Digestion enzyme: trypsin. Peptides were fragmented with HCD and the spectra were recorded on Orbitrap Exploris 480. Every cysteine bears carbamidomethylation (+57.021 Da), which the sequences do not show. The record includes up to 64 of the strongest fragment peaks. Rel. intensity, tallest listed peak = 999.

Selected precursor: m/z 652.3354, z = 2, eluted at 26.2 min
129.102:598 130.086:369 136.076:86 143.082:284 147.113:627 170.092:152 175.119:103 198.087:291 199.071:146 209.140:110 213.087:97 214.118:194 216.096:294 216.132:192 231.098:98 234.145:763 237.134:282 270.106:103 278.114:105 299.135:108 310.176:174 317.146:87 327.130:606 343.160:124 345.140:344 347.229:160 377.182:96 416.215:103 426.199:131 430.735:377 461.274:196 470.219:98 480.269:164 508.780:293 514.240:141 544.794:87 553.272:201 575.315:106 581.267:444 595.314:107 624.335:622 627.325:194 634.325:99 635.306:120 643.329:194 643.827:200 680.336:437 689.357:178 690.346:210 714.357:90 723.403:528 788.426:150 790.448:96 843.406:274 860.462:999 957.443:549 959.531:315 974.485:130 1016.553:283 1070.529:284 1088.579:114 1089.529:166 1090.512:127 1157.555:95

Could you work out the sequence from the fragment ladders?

In neutral form, the 2+ precursor at m/z 652.3354 has a mass of 1302.656 Da.

y series, read from the C-terminus, starting from water plus a proton (19.018):
y1 147.113: +128.095 = K
y2 234.145: +87.032 = S
y3 347.229: +113.084 = L/I
y4 461.274: +114.045 = N
y5 624.335: +163.061 = Y
y6 723.403: +99.068 = V
y7 860.462: +137.059 = H
y8 959.531: +99.069 = V
y9 1088.579: +129.048 = E
Subtract the last y ion from the whole peptide (MH+): 215.08 = possibly N + T, or Q + S (order not shown)

b series, read from the N-terminus, beginning at a proton (1.007):
b(n) 216.096: +215.089 = possibly N + T, or Q + S (order not shown)
b(n) 345.140: +129.044 = E
b(n) 581.267: +236.127 = possibly H + V (order not shown)
b(n) 680.336: +99.069 = V
b(n) 843.406: +163.070 = Y
b(n) 957.443: +114.037 = N
b(n) 1070.529: +113.086 = L/I
b(n) 1157.555: +87.026 = S
MH+ minus water minus the last b ion: 128.10 = K

Partial sequence: (215.089 Da)EVHVYNLSK. I and L are not distinguished.

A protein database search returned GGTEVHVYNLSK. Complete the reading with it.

- GGT: calculated 215.091, observed 215.089
Calculated mass 1302.657 Da; observed 1302.656 Da.

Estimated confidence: confident, 99%
Marked peaks:
| m/z | ion |
|---|---|
| 129.10 | y1-H2O |
| 130.09 | y1-NH3 |
| 136.08 | Y immonium |
| 147.11 | y1 |
| 198.09 | b3-H2O |
| 209.14 | int VH-CO |
| 213.09 | int TE-H2O |
| 216.10 | b3 |
| 216.13 | y2-H2O |
| 231.10 | int TE |
| 234.15 | y2 |
| 237.13 | int VH |
| 278.11 | int YN |
| 317.15 | a4 |
| 327.13 | b4-H2O |
| 345.14 | b4 |
| 347.23 | y3 |
| 377.18 | int VYN |
| 426.20 | b5-H2O |
| 430.74 | y7²⁺ |
| 461.27 | y4 |
| 470.22 | b9-H2O²⁺ |
| 480.27 | y8²⁺ |
| 514.24 | int HVYN |
| 544.79 | y9²⁺ |
| 553.27 | a6 |
| 581.27 | b6 |
| 595.31 | y10²⁺ |
| 624.34 | y5 |
| 643.33 | precursor-H2O²⁺ |
| 643.83 | precursor-NH3²⁺ |
| 680.34 | b7 |
| 723.40 | y6 |
| 843.41 | b8 |
| 860.46 | y7 |
| 957.44 | b9 |
| 959.53 | y8 |
| 1070.53 | b10 |
| 1088.58 | y9 |
| 1157.56 | b11 |